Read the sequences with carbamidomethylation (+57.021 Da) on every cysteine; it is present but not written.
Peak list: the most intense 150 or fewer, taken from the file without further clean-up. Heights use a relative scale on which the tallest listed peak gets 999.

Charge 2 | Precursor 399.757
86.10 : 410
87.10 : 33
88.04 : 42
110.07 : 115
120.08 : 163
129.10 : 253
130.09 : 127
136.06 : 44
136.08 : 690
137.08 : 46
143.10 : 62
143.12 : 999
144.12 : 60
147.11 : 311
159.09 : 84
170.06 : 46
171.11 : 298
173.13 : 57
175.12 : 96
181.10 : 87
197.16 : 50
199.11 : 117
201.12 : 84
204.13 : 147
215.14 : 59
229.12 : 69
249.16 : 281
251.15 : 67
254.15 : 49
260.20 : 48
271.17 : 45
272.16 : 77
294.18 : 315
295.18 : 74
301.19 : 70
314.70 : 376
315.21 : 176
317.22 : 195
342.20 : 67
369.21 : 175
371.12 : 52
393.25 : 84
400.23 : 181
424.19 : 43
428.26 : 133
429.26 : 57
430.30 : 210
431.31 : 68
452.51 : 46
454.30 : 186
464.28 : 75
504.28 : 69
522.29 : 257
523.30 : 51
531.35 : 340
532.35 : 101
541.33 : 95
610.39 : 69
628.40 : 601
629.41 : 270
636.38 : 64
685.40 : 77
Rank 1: AVPTLGLK
Assignment confidence: near certain, 99%
Modifications: none | Calculated monoisotopic mass: 797.5011 Da | Intensity explained: 58% | Backbone bonds with an ion: 6 of 7 | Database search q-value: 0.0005 | Taxon: Homo sapiens | Cleavage: one end was not made by the enzyme | Residues the ladder does not order: A1-V2
Fragment matches:
- 147.11: y1 +K
- 260.20: y2 +L
- 317.22: y3 +G
- 430.30: y4 +L
- 531.35: y5 +T
- 628.40: y6 +P
- 314.70: y6 2+
- 171.11: b2 +AV
- 369.21: b4 +PT
- 129.10: y1-H2O
- 130.09: y1-NH3
- 610.39: y6-H2O
- 464.28: b5-H2O
- 143.12: a2
- 181.10: int. PT-H2O
- 199.11: int. PT
- 215.14: int. TL
- 254.15: int. TLG-H2O
- 272.16: int. TLG
- 86.10: immonium L/I
- 87.10: immonium L/I iso1
- 144.12: a2 iso1
- 315.21: y6 2+ iso1
- 431.31: y4 iso1
- 532.35: y5 iso1
- 629.41: y6 iso1

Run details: The sample was sourced from Homo sapiens. The sample: material: retinal pigment epithelium, organelle-enriched fraction; clinical group: early AMD (Minnesota Grading System stage 2). Proteolysis was carried out with trypsin. MS used: Orbitrap Fusion Lumos.